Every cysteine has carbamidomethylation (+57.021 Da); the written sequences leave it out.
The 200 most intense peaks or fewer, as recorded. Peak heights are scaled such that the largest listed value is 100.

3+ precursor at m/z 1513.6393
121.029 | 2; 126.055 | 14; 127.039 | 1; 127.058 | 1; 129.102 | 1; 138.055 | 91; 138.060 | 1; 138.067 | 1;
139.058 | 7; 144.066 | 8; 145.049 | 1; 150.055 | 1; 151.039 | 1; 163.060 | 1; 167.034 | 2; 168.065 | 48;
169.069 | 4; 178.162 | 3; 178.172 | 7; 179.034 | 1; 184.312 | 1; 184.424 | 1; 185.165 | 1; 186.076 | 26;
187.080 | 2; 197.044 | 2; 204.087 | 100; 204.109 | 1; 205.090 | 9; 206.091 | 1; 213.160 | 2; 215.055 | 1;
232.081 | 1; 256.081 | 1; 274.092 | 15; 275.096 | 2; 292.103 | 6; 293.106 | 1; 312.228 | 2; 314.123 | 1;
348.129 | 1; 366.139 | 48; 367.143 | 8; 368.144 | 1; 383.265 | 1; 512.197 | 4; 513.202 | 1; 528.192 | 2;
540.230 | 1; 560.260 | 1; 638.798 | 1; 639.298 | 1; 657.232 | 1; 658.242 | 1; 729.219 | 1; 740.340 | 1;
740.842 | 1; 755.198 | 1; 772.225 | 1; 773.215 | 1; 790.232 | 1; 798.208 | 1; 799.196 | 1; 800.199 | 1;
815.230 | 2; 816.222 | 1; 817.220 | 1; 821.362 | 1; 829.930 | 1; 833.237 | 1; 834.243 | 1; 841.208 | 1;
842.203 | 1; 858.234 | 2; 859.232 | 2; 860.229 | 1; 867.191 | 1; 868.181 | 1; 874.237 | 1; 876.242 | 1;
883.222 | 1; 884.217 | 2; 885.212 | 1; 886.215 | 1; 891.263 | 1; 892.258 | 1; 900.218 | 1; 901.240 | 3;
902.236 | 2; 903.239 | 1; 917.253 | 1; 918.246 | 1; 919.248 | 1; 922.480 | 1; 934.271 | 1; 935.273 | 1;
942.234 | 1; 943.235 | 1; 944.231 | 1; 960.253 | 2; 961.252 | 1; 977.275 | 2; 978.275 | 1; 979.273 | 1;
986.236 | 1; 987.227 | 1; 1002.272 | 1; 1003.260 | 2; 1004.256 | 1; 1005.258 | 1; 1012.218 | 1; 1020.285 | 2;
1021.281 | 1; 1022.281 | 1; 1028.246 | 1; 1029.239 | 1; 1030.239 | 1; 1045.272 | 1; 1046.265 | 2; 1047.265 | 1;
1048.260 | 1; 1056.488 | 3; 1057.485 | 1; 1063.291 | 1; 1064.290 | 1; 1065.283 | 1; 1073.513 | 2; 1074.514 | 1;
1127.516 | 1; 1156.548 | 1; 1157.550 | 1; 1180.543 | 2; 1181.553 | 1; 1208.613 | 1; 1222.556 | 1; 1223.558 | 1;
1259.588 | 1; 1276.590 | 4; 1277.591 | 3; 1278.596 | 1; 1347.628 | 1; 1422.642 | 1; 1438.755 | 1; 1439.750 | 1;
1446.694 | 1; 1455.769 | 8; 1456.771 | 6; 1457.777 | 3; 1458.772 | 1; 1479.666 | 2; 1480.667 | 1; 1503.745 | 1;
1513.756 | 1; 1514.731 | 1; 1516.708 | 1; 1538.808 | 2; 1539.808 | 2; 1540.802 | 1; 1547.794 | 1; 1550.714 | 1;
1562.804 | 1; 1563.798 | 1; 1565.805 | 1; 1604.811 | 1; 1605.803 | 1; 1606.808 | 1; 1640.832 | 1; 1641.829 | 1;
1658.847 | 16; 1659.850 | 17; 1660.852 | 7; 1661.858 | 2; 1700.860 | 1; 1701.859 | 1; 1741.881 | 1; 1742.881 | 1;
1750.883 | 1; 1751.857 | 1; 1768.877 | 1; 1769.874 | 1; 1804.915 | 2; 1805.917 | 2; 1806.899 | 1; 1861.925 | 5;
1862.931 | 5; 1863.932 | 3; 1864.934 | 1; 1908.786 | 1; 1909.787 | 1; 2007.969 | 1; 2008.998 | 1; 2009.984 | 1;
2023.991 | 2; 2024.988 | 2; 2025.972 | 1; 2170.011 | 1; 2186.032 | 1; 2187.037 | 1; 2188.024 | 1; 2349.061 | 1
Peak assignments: y10 = 1073.513, b2 = 213.160, b3 = 312.228, y1-H2O = 129.102, y10-NH3 = 1056.488, HexNAc fragment oxonium = 138.055, HexNAc fragment oxonium = 144.066, HexNAc-2H2O oxonium = 168.065, HexNAc-H2O oxonium = 186.076, HexNAc oxonium = 204.087, NeuAc-H2O oxonium = 274.092, NeuAc oxonium = 292.103, HexHexNAc oxonium = 366.139, HexHexNAcFuc oxonium = 512.197, Hex2HexNAc oxonium = 528.192, HexHexNAcNeuAc oxonium = 657.232, Y0 = 1455.769, Y1 = 1658.847, Y1+Fuc = 1804.915, Y2 = 1861.925, Y3 = 2023.991, internal-PPSEE = 540.230, HexNAc fragment oxonium 13C = 139.058, HexNAc-2H2O oxonium 13C = 169.069, HexNAc-H2O oxonium 13C = 187.080, HexNAc oxonium 13C = 205.090, HexNAc oxonium 13C2 = 206.091, NeuAc-H2O oxonium 13C = 275.096, NeuAc oxonium 13C = 293.106, HexHexNAc oxonium 13C = 367.143, HexHexNAc oxonium 13C2 = 368.144, HexHexNAcFuc oxonium 13C = 513.202, y10-NH3 13C = 1057.485, y10 13C = 1074.514, Y0 13C = 1456.771, Y0 13C2 = 1457.777, Y0 13C3 = 1458.772, Y1 13C = 1659.850, Y1 13C2 = 1660.852, Y1 13C3 = 1661.858, Y1+Fuc 13C = 1805.917, Y2 13C = 1862.931, Y2 13C2 = 1863.932, Y2 13C3 = 1864.934, Y3 13C = 2024.988
Plausible peptides:
1. VLVAPPSEEANTTK carrying about 3082 Da of N-glycan of unsettled composition, taking the precursor as the M+1 isotope peak, probability 90%

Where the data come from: Experimental condition: organism: Mus musculus; material: brain; treatment: untreated; extract: C18 desalting, MAX then HILIC glycopeptide enrichment. The sample was digested using trypsin. Fragmentation by HCD; spectra measured on Orbitrap Fusion Lumos.